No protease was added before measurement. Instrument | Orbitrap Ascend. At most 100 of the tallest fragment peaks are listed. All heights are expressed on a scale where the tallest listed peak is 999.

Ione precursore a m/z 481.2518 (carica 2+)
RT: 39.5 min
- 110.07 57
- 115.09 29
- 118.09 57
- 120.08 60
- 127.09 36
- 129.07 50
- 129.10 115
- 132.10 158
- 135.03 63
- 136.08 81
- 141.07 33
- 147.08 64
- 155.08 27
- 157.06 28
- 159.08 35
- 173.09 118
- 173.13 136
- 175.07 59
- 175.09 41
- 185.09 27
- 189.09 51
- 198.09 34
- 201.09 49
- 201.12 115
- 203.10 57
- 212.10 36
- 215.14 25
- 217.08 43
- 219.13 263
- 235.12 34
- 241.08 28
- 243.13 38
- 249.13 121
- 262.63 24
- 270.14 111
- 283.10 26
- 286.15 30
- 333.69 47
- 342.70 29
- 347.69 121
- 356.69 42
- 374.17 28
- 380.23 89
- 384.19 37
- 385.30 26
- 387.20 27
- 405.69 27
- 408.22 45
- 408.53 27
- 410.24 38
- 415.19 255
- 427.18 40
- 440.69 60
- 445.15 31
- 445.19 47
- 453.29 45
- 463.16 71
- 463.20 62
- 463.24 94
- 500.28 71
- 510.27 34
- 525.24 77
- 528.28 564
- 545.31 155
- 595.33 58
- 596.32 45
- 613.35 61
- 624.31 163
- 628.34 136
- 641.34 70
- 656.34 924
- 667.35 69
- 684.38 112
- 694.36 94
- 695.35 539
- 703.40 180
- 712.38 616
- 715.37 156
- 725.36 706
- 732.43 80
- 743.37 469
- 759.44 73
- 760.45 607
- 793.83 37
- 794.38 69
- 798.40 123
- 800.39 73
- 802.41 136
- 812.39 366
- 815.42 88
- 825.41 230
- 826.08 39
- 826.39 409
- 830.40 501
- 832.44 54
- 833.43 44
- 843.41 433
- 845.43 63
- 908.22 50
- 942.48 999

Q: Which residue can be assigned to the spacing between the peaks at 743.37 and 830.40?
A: The gap comes to 87.03. The residue that fits is serine (S), residue mass 87.03.

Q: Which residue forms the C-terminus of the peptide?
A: It is leucine or isoleucine (L/I).

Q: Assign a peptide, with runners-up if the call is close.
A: REEIQSSI
Estimated confidence: confident, 99%
Could also be: none found

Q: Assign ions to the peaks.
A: 132.10 y1 | 219.13 y2 | 286.15 b2 | 415.19 b3 | 528.28 b4 | 656.34 b5 | 743.37 b6 | 830.40 b7 | 201.12 y2-H2O | 510.27 b4-H2O | 725.36 b6-H2O | 812.39 b7-H2O | 387.20 a3 | 500.28 a4 | 628.34 a5 | 715.37 a6 | 802.41 a7